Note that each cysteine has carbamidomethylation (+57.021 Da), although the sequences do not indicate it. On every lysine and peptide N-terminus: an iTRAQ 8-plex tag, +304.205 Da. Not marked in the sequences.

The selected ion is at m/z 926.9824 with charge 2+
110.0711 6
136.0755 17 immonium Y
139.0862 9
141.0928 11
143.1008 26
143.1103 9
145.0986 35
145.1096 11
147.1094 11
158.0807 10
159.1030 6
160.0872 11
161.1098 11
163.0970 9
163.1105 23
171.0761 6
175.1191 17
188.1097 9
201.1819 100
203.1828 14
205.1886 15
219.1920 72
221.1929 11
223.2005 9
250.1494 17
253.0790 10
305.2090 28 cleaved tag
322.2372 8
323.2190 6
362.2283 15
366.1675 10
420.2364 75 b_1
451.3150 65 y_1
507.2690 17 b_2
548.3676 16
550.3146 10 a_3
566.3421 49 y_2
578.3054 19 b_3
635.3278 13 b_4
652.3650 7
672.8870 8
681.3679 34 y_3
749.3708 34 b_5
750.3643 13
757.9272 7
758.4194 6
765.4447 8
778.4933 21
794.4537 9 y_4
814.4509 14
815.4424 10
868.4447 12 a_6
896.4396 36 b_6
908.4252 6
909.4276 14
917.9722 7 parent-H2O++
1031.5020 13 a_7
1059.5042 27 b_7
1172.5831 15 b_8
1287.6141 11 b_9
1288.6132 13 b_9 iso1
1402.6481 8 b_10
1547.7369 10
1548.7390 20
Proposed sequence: DSAGNFYIN[+0.9840]DK
Match confidence: confident
Next best: none
Modifications: deamidation on N9
Chemical formula: C68[13C]14H125N19[15N]2O27
Monoisotopic mass: 1851.9464 Da
Mass error: +2.1 ppm
Intensity explained: 43%
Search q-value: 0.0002
Neutral mass: 1851.950 Da
Residues the ladder does not order: none

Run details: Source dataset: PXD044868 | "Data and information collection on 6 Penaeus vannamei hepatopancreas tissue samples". Organism of origin: Penaeus vannamei. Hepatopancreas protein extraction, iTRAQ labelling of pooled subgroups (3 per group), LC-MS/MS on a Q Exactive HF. The protease used was trypsin. Note that the instrument was Q Exactive HF.